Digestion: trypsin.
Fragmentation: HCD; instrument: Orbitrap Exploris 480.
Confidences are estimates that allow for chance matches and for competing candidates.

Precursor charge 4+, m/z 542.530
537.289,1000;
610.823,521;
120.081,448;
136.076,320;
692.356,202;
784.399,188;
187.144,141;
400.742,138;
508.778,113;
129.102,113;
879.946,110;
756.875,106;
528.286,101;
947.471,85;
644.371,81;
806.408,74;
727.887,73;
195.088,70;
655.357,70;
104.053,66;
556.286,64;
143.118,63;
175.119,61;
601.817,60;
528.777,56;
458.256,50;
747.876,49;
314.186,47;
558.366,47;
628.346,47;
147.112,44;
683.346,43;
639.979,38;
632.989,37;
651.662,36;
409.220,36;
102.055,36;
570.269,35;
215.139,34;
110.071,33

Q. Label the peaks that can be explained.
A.
  102.055 E immonium
  110.071 H immonium
  120.081 F immonium
  136.076 Y immonium
  175.119 y1
  187.144 a2
  195.088 internal GH
  215.139 b2
  400.742 y7^2
  409.220 b4
  458.256 y8^2
  508.778 y9^2
  528.286 y10-18^2
  528.777 y10-17^2
  537.289 y10^2
  556.286 b5
  601.817 y11-18^2
  610.823 y11^2
  644.371 y6
  651.662 y17^3
  655.357 b6
  683.346 y12-18^2
  692.356 y12^2
  747.876 y13-18^2
  756.875 y13^2
  784.399 b7
  806.408 y14^2
  879.946 y15^2
  947.471 b8

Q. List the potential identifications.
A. TLGHFVEYFGTDRPVSVSR
Reliability: 0.99

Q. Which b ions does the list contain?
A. b2, b4, b5, b6, b7 and b8.